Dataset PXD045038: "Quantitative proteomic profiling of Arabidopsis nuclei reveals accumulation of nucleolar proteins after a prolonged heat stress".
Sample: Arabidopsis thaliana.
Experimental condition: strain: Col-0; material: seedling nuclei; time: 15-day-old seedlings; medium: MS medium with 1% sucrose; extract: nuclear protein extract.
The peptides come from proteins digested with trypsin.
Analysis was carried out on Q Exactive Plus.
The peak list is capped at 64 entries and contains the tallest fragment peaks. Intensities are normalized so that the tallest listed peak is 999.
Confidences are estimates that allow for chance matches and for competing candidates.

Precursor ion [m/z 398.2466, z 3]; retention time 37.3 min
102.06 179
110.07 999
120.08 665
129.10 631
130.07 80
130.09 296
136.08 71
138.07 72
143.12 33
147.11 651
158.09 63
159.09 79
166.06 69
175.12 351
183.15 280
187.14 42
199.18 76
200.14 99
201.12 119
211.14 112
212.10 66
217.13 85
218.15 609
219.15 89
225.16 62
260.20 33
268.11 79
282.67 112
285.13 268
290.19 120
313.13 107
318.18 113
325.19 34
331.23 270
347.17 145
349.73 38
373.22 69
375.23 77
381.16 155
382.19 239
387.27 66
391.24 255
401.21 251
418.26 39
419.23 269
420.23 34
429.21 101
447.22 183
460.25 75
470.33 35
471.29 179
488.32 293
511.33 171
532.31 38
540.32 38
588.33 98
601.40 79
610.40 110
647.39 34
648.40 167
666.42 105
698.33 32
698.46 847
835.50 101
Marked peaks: 175.12 -> y1 +R, 387.27 -> y3 +IV, 488.32 -> y4 +T, 601.40 -> y5 +I, 698.46 -> y6 +P, 349.73 -> y6^2, 835.50 -> y7 +H, 418.26 -> y7^2, 540.32 -> y9^2 +PF, 211.14 -> b2 +LP, 158.09 -> y1-NH3, 471.29 -> y4-NH3, 183.15 -> a2, 382.19 -> internal-PFH, 110.07 -> immonium H, 120.08 -> immonium F
Candidate: LPFHPITIVR
Confidence: very strong
Modifications: none
Elemental formula: C58H93N15O12
Error: +4.3 ppm
Bonds covered: 8 of 9
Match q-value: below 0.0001
Residues the ladder does not order: I8-V9